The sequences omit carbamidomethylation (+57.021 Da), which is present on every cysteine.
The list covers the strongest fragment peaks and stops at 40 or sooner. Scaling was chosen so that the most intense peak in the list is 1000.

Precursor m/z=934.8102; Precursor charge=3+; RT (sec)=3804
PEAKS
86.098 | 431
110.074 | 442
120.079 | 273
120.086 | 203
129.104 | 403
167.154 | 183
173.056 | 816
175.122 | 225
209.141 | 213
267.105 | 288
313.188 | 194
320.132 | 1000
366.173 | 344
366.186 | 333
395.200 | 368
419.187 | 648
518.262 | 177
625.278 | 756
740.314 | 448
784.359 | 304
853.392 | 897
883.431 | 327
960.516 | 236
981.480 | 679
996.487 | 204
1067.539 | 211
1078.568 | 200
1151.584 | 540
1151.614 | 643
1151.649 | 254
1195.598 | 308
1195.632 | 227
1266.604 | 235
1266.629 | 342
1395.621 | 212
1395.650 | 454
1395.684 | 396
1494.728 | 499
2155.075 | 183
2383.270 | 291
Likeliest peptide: [Carbamyl]-EFVVEHVLAQLVEDGIKLDTEGYR [90%]
Mods: carbamylation on the N-terminus
Elemental formula: C125H196N32O41
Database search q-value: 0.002
Protein: S-adenosylmethionine synthase (metK, A0ABN8V6U5)
Protein positions: 216-239
Measured neutral mass: 2801.409 Da
Interpreted peaks: {"y7": 853.392, "b1": 173.056, "b3": 419.187, "y10": 1151.614, "y13": 1494.728, "y6": 740.314, "imm(H)": 110.074, "imm(L/I)": 86.098, "y12": 1395.684, "y3": 395.200, "internal VEH": 366.173, "y11": 1266.629, "b7": 883.431, "b10": 1195.598, "b6": 784.359, "imm(F)": 120.079, "y17++": 960.516, "b21-H2O++": 1195.632, "y1": 175.122, "b9": 1067.539, "y19++": 1078.568, "internal LAQ": 313.188, "b4": 518.262}

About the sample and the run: Taxon: Streptomyces globisporus. Recorded for this sample: material: mycelium; setting: rhizosphere isolate of wild medicinal plants; medium: ISP-4 broth; time: 3 days growth; extract: intracellular proteins, tryptic digest. Digestion enzyme: trypsin. Mass spectrometer: TripleTOF 5600.